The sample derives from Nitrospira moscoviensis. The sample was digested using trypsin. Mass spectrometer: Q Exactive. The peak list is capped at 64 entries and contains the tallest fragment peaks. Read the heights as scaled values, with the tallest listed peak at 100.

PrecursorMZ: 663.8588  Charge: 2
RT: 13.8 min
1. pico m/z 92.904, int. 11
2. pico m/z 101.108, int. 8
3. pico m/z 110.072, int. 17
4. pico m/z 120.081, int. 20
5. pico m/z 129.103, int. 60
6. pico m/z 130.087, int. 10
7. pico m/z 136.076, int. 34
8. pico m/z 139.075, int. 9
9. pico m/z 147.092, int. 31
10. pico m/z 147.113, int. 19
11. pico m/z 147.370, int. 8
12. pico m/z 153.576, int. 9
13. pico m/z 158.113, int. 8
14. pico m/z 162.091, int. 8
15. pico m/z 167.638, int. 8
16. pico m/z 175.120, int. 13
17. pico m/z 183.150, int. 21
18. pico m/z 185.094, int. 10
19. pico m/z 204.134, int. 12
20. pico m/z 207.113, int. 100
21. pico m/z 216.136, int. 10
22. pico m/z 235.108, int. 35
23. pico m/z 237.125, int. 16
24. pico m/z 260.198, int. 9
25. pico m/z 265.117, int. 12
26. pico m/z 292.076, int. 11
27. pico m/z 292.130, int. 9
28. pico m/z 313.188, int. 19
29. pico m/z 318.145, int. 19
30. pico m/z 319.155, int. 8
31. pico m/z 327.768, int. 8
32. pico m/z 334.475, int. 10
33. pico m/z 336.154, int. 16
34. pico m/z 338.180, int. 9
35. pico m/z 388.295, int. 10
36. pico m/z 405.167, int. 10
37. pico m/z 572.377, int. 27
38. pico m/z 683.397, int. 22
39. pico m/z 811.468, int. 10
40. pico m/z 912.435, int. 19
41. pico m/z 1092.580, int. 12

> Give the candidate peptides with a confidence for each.
1) SFTYQQPSKLK: 99%

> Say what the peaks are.
101.108 immonium K, 120.081 immonium F, 129.103 y1-H2O, 130.087 y1-NH3, 136.076 immonium Y, 147.113 y1, 185.094 internal PS, 207.113 a2, 216.136 internal SK, 235.108 b2, 237.125 internal TY-CO, 260.198 y2, 265.117 internal TY, 292.130 internal YQ, 313.188 internal PSK, 318.145 b3-H2O, 336.154 b3, 388.295 y3, 572.377 y5, 811.468 y7-NH3

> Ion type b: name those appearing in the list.
b2 and b3.